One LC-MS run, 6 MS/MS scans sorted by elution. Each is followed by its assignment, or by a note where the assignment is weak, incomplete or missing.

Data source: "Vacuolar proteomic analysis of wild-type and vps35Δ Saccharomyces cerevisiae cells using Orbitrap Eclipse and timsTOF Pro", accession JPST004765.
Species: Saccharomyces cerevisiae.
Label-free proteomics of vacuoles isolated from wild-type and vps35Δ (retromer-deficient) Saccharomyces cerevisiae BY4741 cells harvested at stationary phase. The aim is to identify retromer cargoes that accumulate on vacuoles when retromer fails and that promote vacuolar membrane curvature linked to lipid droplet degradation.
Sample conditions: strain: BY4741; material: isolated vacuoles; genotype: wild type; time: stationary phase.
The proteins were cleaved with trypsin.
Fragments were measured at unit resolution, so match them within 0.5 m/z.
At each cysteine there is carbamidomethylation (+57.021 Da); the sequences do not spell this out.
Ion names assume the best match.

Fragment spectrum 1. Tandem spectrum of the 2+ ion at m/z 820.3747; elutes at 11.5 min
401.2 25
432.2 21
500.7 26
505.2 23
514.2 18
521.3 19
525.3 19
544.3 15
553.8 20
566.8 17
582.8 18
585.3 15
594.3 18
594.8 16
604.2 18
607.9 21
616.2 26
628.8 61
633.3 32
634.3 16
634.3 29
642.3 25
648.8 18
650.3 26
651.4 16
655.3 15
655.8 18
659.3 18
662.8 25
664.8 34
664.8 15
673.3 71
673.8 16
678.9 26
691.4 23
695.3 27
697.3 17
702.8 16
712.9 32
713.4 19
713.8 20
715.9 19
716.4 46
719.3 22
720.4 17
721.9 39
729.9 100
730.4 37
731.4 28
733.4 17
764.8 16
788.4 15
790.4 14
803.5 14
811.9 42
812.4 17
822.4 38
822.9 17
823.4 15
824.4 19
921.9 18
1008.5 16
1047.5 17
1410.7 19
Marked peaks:
401.2	b4-NH3
505.2	b5
616.2	b6-NH3
633.3	b6
634.3	b6 iso1
673.3	b14²⁺
713.4	b7-NH3
729.9	b15²⁺
730.4	b7
Peptide: SESNSKPSPDGTSALY [99%]

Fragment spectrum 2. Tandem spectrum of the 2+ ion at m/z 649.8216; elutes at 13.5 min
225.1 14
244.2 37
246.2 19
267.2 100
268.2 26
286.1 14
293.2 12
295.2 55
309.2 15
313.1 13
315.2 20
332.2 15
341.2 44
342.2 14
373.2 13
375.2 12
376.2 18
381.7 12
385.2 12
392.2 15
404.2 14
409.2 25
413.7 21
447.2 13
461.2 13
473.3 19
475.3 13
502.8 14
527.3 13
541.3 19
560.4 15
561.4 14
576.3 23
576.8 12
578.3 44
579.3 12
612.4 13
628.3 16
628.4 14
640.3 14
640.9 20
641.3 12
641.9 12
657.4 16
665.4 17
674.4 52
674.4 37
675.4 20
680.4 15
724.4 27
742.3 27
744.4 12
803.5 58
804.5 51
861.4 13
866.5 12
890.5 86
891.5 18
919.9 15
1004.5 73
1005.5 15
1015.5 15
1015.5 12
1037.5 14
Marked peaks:
246.2	y2
267.2	a2
295.2	b2
341.2	y3-H2O
392.2	b3-NH3
409.2	b3
473.3	y4
502.8	y9²⁺
560.4	y5
576.3	y10²⁺
640.9	precursor-H2O²⁺
657.4	y6-NH3
674.4	y6
803.5	y7
890.5	y8
891.5	y8 iso1
1004.5	y9
1005.5	y9 iso1
Peptide: FFNSENSNIVK [99%]

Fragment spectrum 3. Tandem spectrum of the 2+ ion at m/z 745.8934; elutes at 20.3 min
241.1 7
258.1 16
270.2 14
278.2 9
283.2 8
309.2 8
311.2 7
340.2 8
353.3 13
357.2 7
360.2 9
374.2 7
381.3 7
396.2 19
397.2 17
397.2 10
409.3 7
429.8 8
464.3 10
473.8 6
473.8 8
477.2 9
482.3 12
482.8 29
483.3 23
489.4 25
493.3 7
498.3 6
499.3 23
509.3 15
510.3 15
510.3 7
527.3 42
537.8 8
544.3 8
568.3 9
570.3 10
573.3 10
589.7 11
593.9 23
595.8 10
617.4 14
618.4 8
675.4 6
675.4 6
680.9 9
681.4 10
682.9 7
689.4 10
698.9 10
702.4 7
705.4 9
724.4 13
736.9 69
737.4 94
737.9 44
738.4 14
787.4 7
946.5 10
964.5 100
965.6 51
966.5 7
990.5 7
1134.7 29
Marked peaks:
241.1	b2-NH3
258.1	b2
340.2	b3-NH3
396.2	b4-H2O
473.8	y8-H2O²⁺
482.8	y8²⁺
499.3	a5
509.3	b5-H2O
527.3	b5
617.4	y5
736.9	precursor-H2O²⁺
787.4	b7
946.5	y8-H2O
964.5	y8
965.6	y8 iso1
1134.7	y10
Peptide: QEVGLPYSELLSR [70%]

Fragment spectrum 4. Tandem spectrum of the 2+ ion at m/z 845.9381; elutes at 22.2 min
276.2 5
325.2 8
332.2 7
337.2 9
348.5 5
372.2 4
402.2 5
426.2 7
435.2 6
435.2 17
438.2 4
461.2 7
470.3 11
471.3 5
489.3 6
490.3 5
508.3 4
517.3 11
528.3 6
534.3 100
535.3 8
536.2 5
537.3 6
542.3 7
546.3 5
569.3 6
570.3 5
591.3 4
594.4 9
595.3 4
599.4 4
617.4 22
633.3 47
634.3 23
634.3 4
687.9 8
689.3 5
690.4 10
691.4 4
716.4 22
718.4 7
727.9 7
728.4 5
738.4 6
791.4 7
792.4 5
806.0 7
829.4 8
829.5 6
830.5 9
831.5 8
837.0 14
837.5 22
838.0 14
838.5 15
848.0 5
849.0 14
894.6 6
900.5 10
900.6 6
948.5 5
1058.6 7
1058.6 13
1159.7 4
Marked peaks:
435.2	b4
470.3	y4-H2O
517.3	b5-NH3
534.3	b5
535.3	b5 iso1
599.4	y5-H2O
617.4	y5
633.3	b6
634.3	b6 iso1
690.4	b7
691.4	b7 iso1
716.4	y6
791.4	b8
829.4	y7
837.0	precursor-H2O²⁺
900.5	y8
1058.6	y10
Peptide: M[Oxidation]ATDVVGTALVEELAR [99%]

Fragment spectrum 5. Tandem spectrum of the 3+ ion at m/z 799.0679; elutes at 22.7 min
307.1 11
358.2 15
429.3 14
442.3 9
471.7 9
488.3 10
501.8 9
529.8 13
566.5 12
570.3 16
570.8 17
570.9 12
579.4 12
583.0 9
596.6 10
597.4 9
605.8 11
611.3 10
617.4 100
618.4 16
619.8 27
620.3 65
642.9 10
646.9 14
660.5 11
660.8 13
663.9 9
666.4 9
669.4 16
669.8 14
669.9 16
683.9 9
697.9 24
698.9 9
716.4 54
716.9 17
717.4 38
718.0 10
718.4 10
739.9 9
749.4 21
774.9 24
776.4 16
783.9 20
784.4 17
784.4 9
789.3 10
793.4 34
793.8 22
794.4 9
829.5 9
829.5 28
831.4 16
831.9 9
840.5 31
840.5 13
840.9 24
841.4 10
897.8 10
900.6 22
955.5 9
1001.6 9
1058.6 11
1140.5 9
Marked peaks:
488.3	y4
529.8	y10²⁺
570.3	b11²⁺
579.4	y11²⁺
617.4	y5
618.4	y5 iso1
619.8	b12²⁺
660.5	b13-H2O²⁺
669.4	b13²⁺
697.9	b14²⁺
716.4	y6
783.9	b16²⁺
793.4	precursor-H2O³⁺
829.5	y7
840.5	b17²⁺
900.6	y8
1001.6	y9
1058.6	y10
Peptide: SLDPNGHMATDVVGTALVEELAR [90%]

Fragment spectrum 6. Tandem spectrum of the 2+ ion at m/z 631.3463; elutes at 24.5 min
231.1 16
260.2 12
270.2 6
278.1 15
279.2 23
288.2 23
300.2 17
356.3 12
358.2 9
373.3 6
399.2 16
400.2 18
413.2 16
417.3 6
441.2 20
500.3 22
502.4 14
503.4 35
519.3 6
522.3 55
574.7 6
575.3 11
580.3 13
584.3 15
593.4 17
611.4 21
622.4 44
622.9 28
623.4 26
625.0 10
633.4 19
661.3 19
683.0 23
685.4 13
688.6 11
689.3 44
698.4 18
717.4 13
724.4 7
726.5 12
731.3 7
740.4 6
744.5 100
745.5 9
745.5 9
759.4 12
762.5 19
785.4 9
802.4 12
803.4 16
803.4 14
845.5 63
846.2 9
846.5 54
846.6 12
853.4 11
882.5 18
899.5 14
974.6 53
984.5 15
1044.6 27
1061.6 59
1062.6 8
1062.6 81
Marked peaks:
260.2	y2 or a3
270.2	b3-H2O
288.2	b3
356.3	y3-NH3
373.3	y3
399.2	b4-H2O
417.3	b4
500.3	b5-H2O
502.4	y4
522.3	y9-H2O²⁺
622.4	precursor-H2O²⁺
726.5	y6-H2O
744.5	y6
745.5	y6 iso1
845.5	y7
974.6	y8
984.5	b9-H2O
1044.6	y9-NH3
1061.6	y9
1062.6	y9 iso1
Peptide: SLSETIEELLK [99%]